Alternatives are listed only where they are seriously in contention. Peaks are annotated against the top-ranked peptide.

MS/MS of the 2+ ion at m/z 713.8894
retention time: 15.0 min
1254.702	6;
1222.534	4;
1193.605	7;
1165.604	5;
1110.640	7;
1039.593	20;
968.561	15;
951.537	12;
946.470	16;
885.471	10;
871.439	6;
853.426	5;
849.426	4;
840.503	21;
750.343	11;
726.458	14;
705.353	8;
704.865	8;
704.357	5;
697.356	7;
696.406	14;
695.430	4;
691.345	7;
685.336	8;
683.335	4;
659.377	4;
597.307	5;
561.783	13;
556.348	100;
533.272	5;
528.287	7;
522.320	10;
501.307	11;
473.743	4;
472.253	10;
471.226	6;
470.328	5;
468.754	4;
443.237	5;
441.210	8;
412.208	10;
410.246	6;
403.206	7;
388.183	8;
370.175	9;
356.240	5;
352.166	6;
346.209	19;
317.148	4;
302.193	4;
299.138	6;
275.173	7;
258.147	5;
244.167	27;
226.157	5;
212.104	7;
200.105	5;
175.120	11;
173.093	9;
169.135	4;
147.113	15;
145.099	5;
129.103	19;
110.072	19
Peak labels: 147.11 (y1 +K); 275.17 (y2 +Q); 346.21 (y3 +A); 556.35 (y5 +PI); 726.46 (y7 +GI); 840.50 (y8 +N); 968.56 (y9 +Q); 1039.59 (y10 +A); 1110.64 (y11 +A); 1254.70 (y13 +GS); 173.09 (b2 +AT); 317.15 (b4 +GS); 388.18 (b5 +A); 871.44 (b10); 129.10 (y1-H2O); 258.15 (y2-NH3); 951.54 (y9-NH3); 212.10 (b3-H2O); 299.14 (b4-H2O); 370.18 (b5-H2O); 441.21 (b6-H2O); 853.43 (b10-H2O); 145.10 (a2); 200.11 (int. AQ); 410.25 (int. PIAQ)
Call: ATGSAAQNGIPIAQK, probability 0.99
PTMs: none | Formula: C60H103N19O21 | Theoretical neutral mass: 1425.7576 Da | Error: +4.7 ppm | Share of listed intensity explained: 52% | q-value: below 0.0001 | Observed mass: 1425.764 Da | Stretches of unproven order: A1-T2, G3-S4, G9-I10, P11-I12

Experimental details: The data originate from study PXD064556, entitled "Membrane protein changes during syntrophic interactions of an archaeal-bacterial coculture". The study covers Nitratidesulfovibrio vulgaris str. Hildenborough and Methanococcus maripaludis S2. Recorded for this sample: material: whole cells; medium: CCMA medium, anaerobic, 37 °C; time: stationary phase. The proteins were cleaved with trypsin. Instrument and fragmentation method: Orbitrap Exploris 480, HCD.